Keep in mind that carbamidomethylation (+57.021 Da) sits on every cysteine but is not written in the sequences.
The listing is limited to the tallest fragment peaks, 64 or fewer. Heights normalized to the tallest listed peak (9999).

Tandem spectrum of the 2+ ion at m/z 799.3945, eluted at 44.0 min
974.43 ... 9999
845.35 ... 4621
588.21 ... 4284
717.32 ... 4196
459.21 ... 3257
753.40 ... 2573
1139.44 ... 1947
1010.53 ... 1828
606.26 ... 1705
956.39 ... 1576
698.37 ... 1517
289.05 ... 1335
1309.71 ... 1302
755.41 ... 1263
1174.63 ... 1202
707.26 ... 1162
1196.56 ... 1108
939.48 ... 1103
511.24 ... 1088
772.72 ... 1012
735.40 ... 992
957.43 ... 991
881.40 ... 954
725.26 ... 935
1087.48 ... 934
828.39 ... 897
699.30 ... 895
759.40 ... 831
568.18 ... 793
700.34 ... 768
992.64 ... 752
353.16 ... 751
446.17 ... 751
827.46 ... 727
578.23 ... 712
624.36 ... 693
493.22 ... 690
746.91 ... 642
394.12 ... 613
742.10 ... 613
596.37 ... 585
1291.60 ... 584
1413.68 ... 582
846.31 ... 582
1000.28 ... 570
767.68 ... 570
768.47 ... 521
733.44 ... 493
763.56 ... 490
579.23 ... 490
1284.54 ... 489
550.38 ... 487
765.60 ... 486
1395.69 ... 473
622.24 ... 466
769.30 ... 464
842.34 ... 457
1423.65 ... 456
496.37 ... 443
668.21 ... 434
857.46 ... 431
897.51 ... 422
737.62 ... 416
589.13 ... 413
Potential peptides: none found
Measured neutral mass: 1596.774 Da

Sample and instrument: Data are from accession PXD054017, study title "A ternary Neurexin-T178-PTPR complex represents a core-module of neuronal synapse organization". The study's record names Mus musculus and Rattus norvegicus. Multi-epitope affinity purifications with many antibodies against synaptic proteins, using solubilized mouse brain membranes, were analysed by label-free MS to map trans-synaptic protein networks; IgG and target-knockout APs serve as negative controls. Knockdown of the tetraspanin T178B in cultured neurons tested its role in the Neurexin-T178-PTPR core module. The sample: material: brain membrane fraction; treatment: affinity purification with anti-GBRA1; method: Orbitrap Elite, CID top10. Protein digestion was performed with trypsin. Fragmentation was carried out by CID. The fragment scans are low resolution (about ±0.5 m/z).